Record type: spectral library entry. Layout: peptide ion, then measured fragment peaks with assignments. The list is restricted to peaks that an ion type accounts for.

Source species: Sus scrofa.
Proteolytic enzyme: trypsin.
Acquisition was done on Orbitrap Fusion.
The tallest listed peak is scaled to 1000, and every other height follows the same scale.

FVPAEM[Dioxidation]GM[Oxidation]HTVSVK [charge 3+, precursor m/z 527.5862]
1) [141.104,245] PA-CO internal
2) [147.114,303] y1
3) [169.099,244] PA internal
4) [173.094,39] AE-CO internal
5) [187.110,44] VS internal
6) [201.090,36] AE internal
7) [219.152,1000] a2
8) [246.184,119] y2
9) [247.147,150] b2
10) [298.144,72] PAE internal
11) [333.218,215] y3
12) [432.288,117] y4
13) [445.548,202] y12(3+)
14) [487.249,39] y9-CH4SO(2+)
15) [519.249,94] y9(2+)
16) [533.338,165] y5
17) [551.770,50] y10-CH4SO(2+)
18) [574.767,110] y10-H2O(2+)
19) [583.771,91] y10(2+)
20) [587.293,193] y11-CH4SO(2+)
21) [619.292,289] y11(2+)
22) [635.820,320] y12-CH4SO(2+)
23) [667.818,260] y12(2+)
24) [670.398,86] y6
25) [810.455,109] y8-CH4SO
26) [874.453,64] y8
27) [973.498,60] y9-CH4SO
28) [1037.490,67] y9
29) [1102.539,118] y10-CH4SO
30) [1166.528,67] y10
31) [1173.576,78] y11-CH4SO
32) [1237.576,54] y11
33) [1238.586,62] y11 M+1
How sure: 90%

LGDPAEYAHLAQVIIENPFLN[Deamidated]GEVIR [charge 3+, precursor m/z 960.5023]
1) [171.114,53] b2
2) [175.121,145] y1
3) [245.131,57] PF internal
4) [286.142,57] b3
5) [298.145,61] PAE internal
6) [357.183,78] IEN internal
7) [523.296,148] y9(2+)
8) [569.783,51] b11(2+)
9) [573.343,387] y5
10) [633.819,382] b12(2+)
11) [683.353,353] b13(2+)
12) [688.371,477] y6
13) [739.889,66] b14(2+)
14) [801.457,299] y7
15) [948.527,207] y8
16) [1045.581,1000] y9
17) [1138.574,137] b11
18) [1142.600,52] y10-NH3
19) [1159.626,335] y10
20) [1266.628,170] b12
21) [1288.672,246] y11
22) [1365.696,292] b13
23) [1401.757,148] y12
24) [1478.786,149] b14
How sure: 99%